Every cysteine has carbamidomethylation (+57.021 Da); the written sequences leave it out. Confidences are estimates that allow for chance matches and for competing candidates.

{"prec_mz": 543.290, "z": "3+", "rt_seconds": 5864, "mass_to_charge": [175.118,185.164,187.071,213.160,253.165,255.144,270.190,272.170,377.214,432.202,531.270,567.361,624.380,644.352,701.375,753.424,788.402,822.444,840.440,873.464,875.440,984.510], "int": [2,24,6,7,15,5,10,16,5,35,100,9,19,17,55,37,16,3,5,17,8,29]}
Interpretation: LRPSLGESSGIVCPR - secure
Modified residues: only the fixed ones; Molecular formula: C68H118N22O22S; Monoisotopic mass: 1626.8512 Da; Intensity explained: 95%; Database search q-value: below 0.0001; From protein: Ribonuclease E (rne, Q88LM4); Position in protein: 389-403; Protein's organism: Pseudomonas putida; Residues the ladder does not order: L1-R2, P3-L5
Assignments: {"y1": 175.118, "y2": 272.170, "y3": 432.202, "y4": 531.270, "y5": 644.352, "y6": 701.375, "y7": 788.402, "y8": 875.440, "b2": 270.190, "b5": 567.361, "b6": 624.380, "b7": 753.424, "b7^2": 377.214, "b10": 984.510, "y2-NH3": 255.144, "b2-NH3": 253.165, "b8-H2O": 822.444, "IV-CO internal": 185.164, "GE internal": 187.071, "IV internal": 213.160}

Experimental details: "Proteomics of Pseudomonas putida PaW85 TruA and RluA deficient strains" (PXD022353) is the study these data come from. The sample derives from Pseudomonas putida KT2440. Recorded for this sample: strain: PaW85 (KT2440 isogenic); material: whole cells; genotype: wild type; medium: M9 glucose + casamino acids; time: mid-log phase. Enzyme used for proteolysis: trypsin. MS/MS acquired on LTQ Orbitrap XL.